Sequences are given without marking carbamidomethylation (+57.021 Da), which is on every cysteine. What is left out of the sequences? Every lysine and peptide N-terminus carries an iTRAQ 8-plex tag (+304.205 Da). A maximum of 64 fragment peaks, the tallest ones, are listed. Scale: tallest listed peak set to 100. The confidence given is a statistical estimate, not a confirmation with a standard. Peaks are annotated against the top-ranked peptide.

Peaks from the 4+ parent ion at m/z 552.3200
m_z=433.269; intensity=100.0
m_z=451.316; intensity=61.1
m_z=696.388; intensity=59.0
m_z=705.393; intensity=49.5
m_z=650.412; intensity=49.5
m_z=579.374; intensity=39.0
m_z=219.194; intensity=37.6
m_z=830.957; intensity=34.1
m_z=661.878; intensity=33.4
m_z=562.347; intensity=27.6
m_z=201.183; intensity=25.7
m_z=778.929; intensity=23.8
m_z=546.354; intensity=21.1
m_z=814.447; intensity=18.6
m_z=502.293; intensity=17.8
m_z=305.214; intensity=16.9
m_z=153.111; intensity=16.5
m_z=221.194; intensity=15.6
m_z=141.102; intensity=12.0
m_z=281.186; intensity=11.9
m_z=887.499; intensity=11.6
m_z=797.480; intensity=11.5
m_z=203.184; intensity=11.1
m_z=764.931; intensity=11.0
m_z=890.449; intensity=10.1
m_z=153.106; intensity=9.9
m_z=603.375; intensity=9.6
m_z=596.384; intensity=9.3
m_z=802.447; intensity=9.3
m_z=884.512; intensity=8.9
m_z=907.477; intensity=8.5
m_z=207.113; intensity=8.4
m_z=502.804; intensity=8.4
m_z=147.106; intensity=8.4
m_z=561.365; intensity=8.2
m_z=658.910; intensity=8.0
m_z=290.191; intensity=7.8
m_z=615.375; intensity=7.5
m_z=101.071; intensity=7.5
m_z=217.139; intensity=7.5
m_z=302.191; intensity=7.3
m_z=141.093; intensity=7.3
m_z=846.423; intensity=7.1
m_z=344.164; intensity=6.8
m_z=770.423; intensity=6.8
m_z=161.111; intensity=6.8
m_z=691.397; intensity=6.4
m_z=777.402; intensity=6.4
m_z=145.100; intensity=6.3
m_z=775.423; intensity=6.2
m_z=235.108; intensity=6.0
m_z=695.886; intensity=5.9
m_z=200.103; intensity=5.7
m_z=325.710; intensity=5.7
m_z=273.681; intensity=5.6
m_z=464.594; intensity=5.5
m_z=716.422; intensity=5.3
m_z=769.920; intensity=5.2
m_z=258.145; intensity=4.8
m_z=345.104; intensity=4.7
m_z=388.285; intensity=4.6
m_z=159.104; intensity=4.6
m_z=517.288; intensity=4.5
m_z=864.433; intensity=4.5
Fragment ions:
mz,ion
451.316,y1 +K
579.374,y2 +Q
290.191,y2++
650.412,y3 +A
325.710,y3++
797.480,y4 +F
884.512,y5 +S
658.910,y6++ +K
716.422,y7++ +D
802.447,y9++ +GD
830.957,y10++ +G
887.499,y11++ +I
433.269,b1 +Q
546.354,b2 +I
603.375,b3 +G
775.423,b5 +GD
890.449,b6 +D
661.878,b7++ +K
705.393,b8++ +S
778.929,b9++ +F
814.447,b10++ +A
561.365,y2-H2O
562.347,y2-NH3
764.931,y8-H2O++
696.388,b8-H2O++
769.920,b9-H2O++
200.103,int. AQ
207.113,int. SF-CO
235.108,int. SF
345.104,int. GGDD
101.071,Imm-Q
305.214,tag ion
770.423,b9-H2O++ isotope
First choice: QIGGDDKSFAQK (high, 99%)
Mods: only the fixed ones | Chemical formula: C76[13C]21H160N25[15N]3O29 | Intensity explained: 70% | Cleavages seen: 10 of 11 | Precursor neutral mass: 2205.251 Da

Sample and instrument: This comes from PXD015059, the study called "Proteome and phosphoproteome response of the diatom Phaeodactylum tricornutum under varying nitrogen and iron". Organism of origin: Phaeodactylum tricornutum. Sample details: material: cells; fraction: fraction 2. The instrument used was LTQ Orbitrap Velos.